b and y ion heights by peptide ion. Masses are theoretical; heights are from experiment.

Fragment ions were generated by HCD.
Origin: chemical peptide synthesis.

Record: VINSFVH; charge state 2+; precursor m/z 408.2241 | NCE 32
(156.077, 1000) "y1"
(213.160, 120) "b2"
(255.145, 350) "y2"
(402.214, 100) "y3"
(489.246, 120) "y4"
(603.289, 340) "y5"
(716.373, 100) "y6"

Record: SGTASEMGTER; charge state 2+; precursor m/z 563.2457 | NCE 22
(145.061, 20) "b2"
(175.119, 50) "y1"
(246.108, 290) "b3"
(304.162, 50) "y2"
(317.146, 210) "b4"
(404.178, 80) "b5"
(405.209, 50) "y3"
(440.695, 40) "y8^2+"
(462.231, 380) "y4"
(491.219, 250) "y9^2+"
(519.730, 50) "y10^2+"
(533.220, 110) "b6"
(593.271, 450) "y5"
(664.261, 80) "b7"
(722.314, 400) "y6"
(809.346, 1000) "y7"
(880.383, 510) "y8"
(951.372, 10) "b10"
(981.431, 40) "y9"

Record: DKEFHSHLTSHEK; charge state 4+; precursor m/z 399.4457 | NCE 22
(147.113, 214) "y1"
(207.111, 125) "y3^2+"
(244.129, 143) "b2"
(250.627, 125) "y4^2+"
(276.155, 161) "y2"
(284.484, 36) "y7^3+"
(294.468, 89) "b7^3+"
(301.151, 161) "y5^2+"
(313.495, 250) "y8^3+"
(329.153, 250) "b5^2+"
(332.163, 89) "b8^3+"
(357.693, 375) "y6^2+"
(359.181, 125) "y9^3+"
(365.845, 447) "b9^3+"
(372.669, 107) "b6^2+"
(373.172, 393) "b3"
(408.204, 821) "y10^3+"
(413.214, 214) "y3"
(426.222, 250) "y7^2+"
(440.542, 161) "b11^3+"
(441.199, 1000) "b7^2+"
(451.218, 554) "y11^3+"
(469.738, 571) "y8^2+"
(483.557, 500) "b12^3+"
(493.916, 143) "y12^3+"
(497.741, 322) "b8^2+"
(500.246, 732) "y4"
(520.240, 36) "b4"
(538.268, 196) "y9^2+"
(548.265, 89) "b9^2+"
(591.781, 36) "b10^2+"
(601.294, 536) "y5"
(657.299, 107) "b5"
(660.310, 36) "b11^2+"
(714.378, 89) "y6"
(744.331, 18) "b6"